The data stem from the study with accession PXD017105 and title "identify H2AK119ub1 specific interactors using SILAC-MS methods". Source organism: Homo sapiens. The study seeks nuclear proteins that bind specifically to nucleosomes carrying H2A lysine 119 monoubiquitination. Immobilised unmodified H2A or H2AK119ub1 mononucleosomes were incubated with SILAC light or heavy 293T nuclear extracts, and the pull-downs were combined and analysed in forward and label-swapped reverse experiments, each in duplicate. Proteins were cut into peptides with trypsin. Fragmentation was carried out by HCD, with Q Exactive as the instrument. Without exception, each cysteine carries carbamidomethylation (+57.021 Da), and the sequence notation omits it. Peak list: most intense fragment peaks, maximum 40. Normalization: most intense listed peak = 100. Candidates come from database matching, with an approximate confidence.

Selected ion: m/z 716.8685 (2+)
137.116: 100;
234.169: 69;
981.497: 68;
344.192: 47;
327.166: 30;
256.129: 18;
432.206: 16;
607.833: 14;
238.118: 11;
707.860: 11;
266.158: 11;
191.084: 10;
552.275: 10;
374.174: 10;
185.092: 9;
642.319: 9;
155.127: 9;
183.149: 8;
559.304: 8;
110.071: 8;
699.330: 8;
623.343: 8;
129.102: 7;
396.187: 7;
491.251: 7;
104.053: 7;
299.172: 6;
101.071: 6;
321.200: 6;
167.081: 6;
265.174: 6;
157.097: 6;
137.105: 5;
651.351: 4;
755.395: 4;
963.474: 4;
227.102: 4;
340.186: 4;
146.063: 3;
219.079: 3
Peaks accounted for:
y1 +K[Label:13C(6)15N(2)]	155.127
y5	642.319
y6 +L	755.395
y8 +PE	981.497
y8^2	491.251
y9^2 +K[Label:13C(6)15N(2)]	559.304
y10^2 +P	607.833
y11^2 +S	651.351
b2 +MS	219.079
y1-H2O	137.116
y2-H2O	265.174
y2-NH3	266.158
y8-H2O	963.474
a2	191.084
precursor-H2O^2	707.860
int SPK[Label:13C(6)15N(2)]	321.200
int PEL	340.186
imm(Q)	101.071
imm(M)	104.053
Best hit: MSPK[Label:13C(6)15N(2)]PELTEEQK[Label:13C(6)15N(2)]
Probability correct: 99%
PTMs: a heavy SILAC label on K4 and a heavy SILAC label on K12; Formula: C48[13C]12H101N11[15N]4O22S; Error: -1.8 ppm; Share of listed intensity explained: 49%; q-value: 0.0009; Protein: Centrin-2 (CETN2, P41208); Protein positions: 19-30; Protein's organism: Homo sapiens; Observed mass: 1431.722 Da; Stretches of unproven order: P5-E6, T8-Q11